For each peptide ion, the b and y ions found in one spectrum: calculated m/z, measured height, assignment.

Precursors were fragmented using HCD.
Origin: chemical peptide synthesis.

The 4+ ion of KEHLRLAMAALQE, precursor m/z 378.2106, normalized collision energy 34
148.060   63 "y_1"; 258.145   4 "b_2"; 276.119   1 "y_2"; 283.508   1 "b_7(3+)"; 332.698   2 "b_5(2+)";
389.240   3 "b_6(2+)"; 395.204   1 "b_3"; 424.759   35 "b_7(2+)"; 490.279   44 "b_8(2+)"; 508.288   4 "b_4";
525.797   100 "b_9(2+)"; 561.316   60 "b_10(2+)"; 617.858   1 "b_11(2+)"; 664.389   3 "b_5"; 777.473   1 "b_6";
848.510   5 "b_7"; 979.551   3 "b_8"; 1050.588   7 "b_9"; 1121.625   3 "b_10"

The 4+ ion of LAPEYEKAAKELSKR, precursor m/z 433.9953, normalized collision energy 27
175.119   1 "y_1"; 185.128   9 "b_2"; 195.627   1 "y_3(2+)"; 252.169   1 "y_4(2+)"; 301.519   1 "y_8(3+)";
303.214   1 "y_2"; 316.690   1 "y_5(2+)"; 344.217   1 "y_9(3+)"; 380.737   1 "y_6(2+)"; 390.246   1 "y_3";
416.256   1 "y_7(2+)"; 441.586   1 "y_11(3+)"; 451.775   2 "y_8(2+)"; 484.600   1 "y_12(3+)"; 503.330   2 "y_4";
515.822   2 "y_9(2+)"; 516.951   100 "y_13(3+)"; 540.630   11 "y_14(3+)"; 580.343   1 "y_10(2+)"; 632.373   2 "y_5";
661.875   8 "y_11(2+)"; 726.396   5 "y_12(2+)"; 760.468   1 "y_6"; 774.923   1 "y_13(2+)"; 831.505   1 "y_7";
902.542   1 "y_8"

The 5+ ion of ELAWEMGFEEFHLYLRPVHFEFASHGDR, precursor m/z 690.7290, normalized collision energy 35
175.119   85 "y_1"; 242.617   12 "y_4(2+)"; 243.134   60 "b_2"; 286.133   15 "y_5(2+)"; 314.171   14 "b_3";
347.167   26 "y_3"; 395.186   9 "y_7(2+)"; 484.226   26 "y_4"; 571.258   36 "y_5"; 601.771   12 "y_10(2+)";
642.295   23 "y_6"; 651.305   8 "y_11(2+)"; 694.354   28 "y_17(3+)"; 699.831   9 "y_12(2+)"; 743.376   20 "y_18(3+)";
777.882   9 "y_13(2+)"; 786.391   12 "y_19(3+)"; 789.364   45 "y_7"; 829.405   20 "y_20(3+)"; 834.424   29 "y_14(2+)";
878.428   14 "y_21(3+)"; 897.435   28 "y_22(3+)"; 915.955   76 "y_15(2+)"; 918.406   24 "y_8"; 972.497   100 "y_16(2+)";
1041.027   55 "y_17(2+)"; 1065.475   24 "y_9"; 1114.561   28 "y_18(2+)"; 1179.082   20 "y_19(2+)"; 1243.604   9 "y_20(2+)";
1398.655   14 "y_12"

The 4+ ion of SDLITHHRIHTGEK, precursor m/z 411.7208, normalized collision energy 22
147.113   3 "y_1"; 203.066   16 "b_2"; 217.616   1 "y_4(2+)"; 286.145   1 "y_5(2+)"; 316.150   3 "b_3";
326.514   1 "y_8(3+)"; 333.177   1 "y_3"; 372.200   3 "y_9(3+)"; 405.883   18 "y_10(3+)"; 420.738   2 "y_7(2+)";
429.234   1 "b_4"; 434.225   1 "y_4"; 437.902   2 "b_11(3+)"; 443.578   33 "y_11(3+)"; 480.754   1 "b_8(2+)";
481.272   100 "y_12(3+)"; 489.267   8 "y_8(2+)"; 519.615   40 "y_13(3+)"; 557.797   5 "y_9(2+)"; 571.283   1 "y_5";
608.321   22 "y_10(2+)"; 656.349   1 "b_11(2+)"; 664.863   9 "y_11(2+)"; 684.367   1 "y_6"

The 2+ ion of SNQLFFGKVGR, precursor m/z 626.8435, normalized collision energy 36
175.119   10 "y_1"; 202.082   26 "b_2"; 232.140   11 "y_2"; 330.141   39 "b_3"; 331.209   12 "y_3";
332.200   4 "y_6(2+)"; 405.735   5 "y_7(2+)"; 443.225   8 "b_4"; 459.304   5 "y_4"; 462.277   2 "y_8(2+)";
516.325   40 "y_5"; 583.327   1 "y_10(2+)"; 663.394   68 "y_6"; 810.462   100 "y_7"; 923.546   46 "y_8";
1051.605   11 "y_9"

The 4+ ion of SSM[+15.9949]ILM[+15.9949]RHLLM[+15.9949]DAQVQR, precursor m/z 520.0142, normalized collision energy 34
175.071   13 "b_2"; 175.119   46 "y_1"; 201.627   5 "y_3(2+)"; 303.178   40 "y_2"; 322.107   7 "b_3";
402.246   89 "y_3"; 405.551   5 "b_10(3+)"; 435.191   7 "b_4"; 454.563   7 "b_11(3+)"; 492.905   16 "b_12(3+)";
494.739   11 "b_8(2+)"; 530.305   100 "y_4"; 551.281   19 "b_9(2+)"; 559.270   4 "b_14(3+)"; 601.342   7 "y_5";
607.823   17 "b_10(2+)"; 613.819   4 "y_10(2+)"; 681.341   12 "b_11(2+)"; 738.854   65 "b_12(2+)"; 774.373   18 "b_13(2+)"

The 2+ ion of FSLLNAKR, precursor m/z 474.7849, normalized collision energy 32
175.119   32 "y_1"; 235.108   38 "b_2"; 244.651   4 "y_4(2+)"; 301.193   20 "y_5(2+)"; 303.214   6 "y_2";
348.192   7 "b_3"; 357.735   35 "y_6(2+)"; 374.251   17 "y_3"; 401.251   42 "y_7(2+)"; 461.276   1 "b_4";
488.294   92 "y_4"; 575.319   1 "b_5"; 601.378   100 "y_5"; 646.356   1 "b_6"; 714.462   63 "y_6";
774.451   1 "b_7"; 801.494   51 "y_7"

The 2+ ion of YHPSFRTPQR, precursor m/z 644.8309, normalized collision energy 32
175.119   27 "y_1"; 301.130   100 "b_2"; 400.230   4 "y_3"; 494.770   64 "y_8(2+)"; 501.278   7 "y_4";
563.299   15 "y_9(2+)"; 988.532   31 "y_8"; 1114.543   9 "b_9"